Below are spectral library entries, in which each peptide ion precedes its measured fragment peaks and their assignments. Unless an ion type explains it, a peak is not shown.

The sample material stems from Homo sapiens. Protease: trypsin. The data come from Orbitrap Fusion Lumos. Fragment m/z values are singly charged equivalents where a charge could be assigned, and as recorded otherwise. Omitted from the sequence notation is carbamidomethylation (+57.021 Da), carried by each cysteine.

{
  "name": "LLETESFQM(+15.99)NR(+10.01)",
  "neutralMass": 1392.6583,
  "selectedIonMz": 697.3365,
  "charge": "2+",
  "ms2": [[185.128, 7, "y1"], [199.181, 69, "a2"], [227.176, 45, "b2"], [356.219, 12, "b3"], [446.207, 12, "y3"], [574.265, 19, "y4"], [721.334, 24, "y5"], [744.369, 18, "y6-64"], [808.366, 68, "y6"], [873.413, 11, "y7-64"], [937.409, 38, "y7"], [974.459, 24, "y8-64"], [1038.457, 90, "y8"], [1103.501, 34, "y9-64"], [1149.489, 17, "y9-18"], [1167.500, 100, "y9"], [1262.572, 9, "y10-18"]]
}
Confidence: very high

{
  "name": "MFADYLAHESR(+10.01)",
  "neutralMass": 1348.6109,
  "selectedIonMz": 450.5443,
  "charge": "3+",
  "ms2": [[110.071, 20, "imm(H)"], [120.081, 54, "imm(F)"], [136.076, 48, "imm(Y)"], [185.128, 10, "y1"], [191.118, 13, "int(FA-28)"], [219.113, 8, "int(FA)"], [251.122, 77, "a2"], [269.635, 8, "y4^2"], [272.160, 20, "y2"], [279.117, 11, "b2"], [334.141, 20, "int(FAD)"], [350.136, 19, "int(ADY)"], [401.203, 17, "y3"], [538.263, 58, "y4"], [609.300, 95, "y5"], [722.384, 46, "y6"], [885.448, 59, "y7"], [1000.476, 66, "y8"], [1071.514, 100, "y9"], [1218.585, 65, "y10"]]
}
Confidence: very high

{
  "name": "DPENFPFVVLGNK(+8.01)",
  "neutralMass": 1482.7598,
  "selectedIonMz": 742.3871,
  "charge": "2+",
  "ms2": [[120.081, 9, "imm(F)"], [185.092, 10, "a2"], [213.087, 8, "b2"], [324.119, 3, "b3-18"], [326.191, 9, "y3"], [341.146, 4, "int(PEN)"], [342.130, 13, "b3"], [439.147, 4, "b4-17"], [439.276, 15, "y4"], [443.266, 5, "int(PFVV)"], [456.173, 19, "b4"], [488.215, 4, "int(PENF)"], [538.344, 11, "y5"], [575.246, 8, "a5"], [603.241, 24, "b5"], [637.413, 5, "y6"], [784.481, 4, "y7"], [881.534, 100, "y8"], [929.402, 3, "b8-17"], [1028.602, 27, "y9"], [1142.644, 21, "y10"], [1271.688, 9, "y11"], [1368.744, 5, "y12"]]
}
Confidence: very high

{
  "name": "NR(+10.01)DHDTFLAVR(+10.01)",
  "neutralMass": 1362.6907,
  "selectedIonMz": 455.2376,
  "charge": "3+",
  "ms2": [[110.071, 7, "imm(H)"], [120.081, 15, "imm(F)"], [185.128, 20, "y1"], [231.115, 4, "int(TF-18)"], [249.123, 4, "int(TF)"], [284.196, 10, "y2"], [355.233, 56, "y3"], [396.187, 10, "b3"], [468.317, 79, "y4"], [505.251, 40, "a4"], [533.246, 43, "b4"], [615.386, 63, "y5"], [625.334, 8, "y10^2"], [648.273, 100, "b5"], [716.433, 50, "y6"], [721.326, 8, "a6"], [731.310, 41, "b6-18"], [749.320, 66, "b6"], [831.460, 21, "y7"], [868.394, 17, "a7"], [878.378, 15, "b7-18"], [896.389, 25, "b7"], [1009.482, 8, "b8"], [1363.696, 45, "precursor"]]
}
Confidence: very high

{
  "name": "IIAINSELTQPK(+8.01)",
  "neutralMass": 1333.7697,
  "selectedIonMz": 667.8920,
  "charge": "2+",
  "ms2": [[155.127, 3, "y1"], [157.134, 6, "int(IA-28)"], [185.128, 3, "int(IA)"], [199.180, 36, "a2"], [227.175, 26, "b2"], [252.180, 9, "y2"], [298.213, 29, "b3"], [299.172, 1, "int(AIN)"], [380.239, 3, "y3"], [383.303, 3, "a4"], [411.297, 1, "b4"], [444.210, 3, "int(INSE)"], [481.286, 5, "y4"], [594.369, 5, "y5"], [723.415, 3, "y6"], [810.447, 13, "y7"], [907.462, 2, "y8-17"], [924.489, 54, "y8"], [1020.544, 2, "y9-17"], [1037.572, 27, "y9"], [1091.581, 5, "y10-17"], [1108.610, 100, "y10"], [1221.694, 3, "y11"]]
}
Confidence: very high